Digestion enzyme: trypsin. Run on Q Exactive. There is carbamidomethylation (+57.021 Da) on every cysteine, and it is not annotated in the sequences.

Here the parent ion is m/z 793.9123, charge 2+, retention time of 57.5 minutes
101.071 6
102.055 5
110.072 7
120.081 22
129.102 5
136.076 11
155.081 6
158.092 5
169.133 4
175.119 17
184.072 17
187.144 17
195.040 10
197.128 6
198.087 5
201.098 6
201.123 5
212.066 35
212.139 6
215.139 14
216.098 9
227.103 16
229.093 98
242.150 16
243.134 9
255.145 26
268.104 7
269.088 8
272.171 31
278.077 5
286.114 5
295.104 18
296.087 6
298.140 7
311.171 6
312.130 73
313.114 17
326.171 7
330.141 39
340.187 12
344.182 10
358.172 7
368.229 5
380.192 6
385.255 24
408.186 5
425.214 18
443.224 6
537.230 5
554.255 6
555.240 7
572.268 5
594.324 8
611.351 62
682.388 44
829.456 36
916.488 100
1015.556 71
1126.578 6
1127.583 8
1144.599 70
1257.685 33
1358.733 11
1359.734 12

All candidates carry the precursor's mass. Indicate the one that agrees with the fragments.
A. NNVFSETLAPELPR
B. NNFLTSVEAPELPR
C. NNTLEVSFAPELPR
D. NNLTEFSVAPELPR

NNTLEVSFAPELPR (C). The matched b and y ions number 7 for A, 7 for B, 15 for C and 11 for D.

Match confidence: almost certain, 99%
Ions assigned: 102.055 = Imm-E; 120.081 = Imm-F; 158.092 = y1-NH3; 175.119 = y1; 187.144 = internal-TL-CO; 197.128 = internal-TL-H2O; 198.087 = internal-NT-H2O; 201.098 = a2; 212.066 = b2-NH3; 215.139 = internal-TL; 216.098 = internal-NT; 227.103 = internal-PE; 229.093 = b2; 243.134 = internal-LE; 255.145 = y2-NH3; 272.171 = y2; 298.140 = internal-APE; 312.130 = b3-H2O; 313.114 = b3-NH3; 326.171 = internal-TLE-H2O; 330.141 = b3; 340.187 = internal-PEL; 344.182 = internal-TLE; 368.229 = y3-NH3; 385.255 = y3; 425.214 = b4-H2O; 443.224 = b4; 554.255 = b5-H2O; 555.240 = b5-NH3; 572.268 = b5; 594.324 = y5-NH3; 611.351 = y5; 682.388 = y6; 829.456 = y7; 916.488 = y8; 1015.556 = y9; 1144.599 = y10; 1257.685 = y11; 1358.733 = y12; 1359.734 = y12+i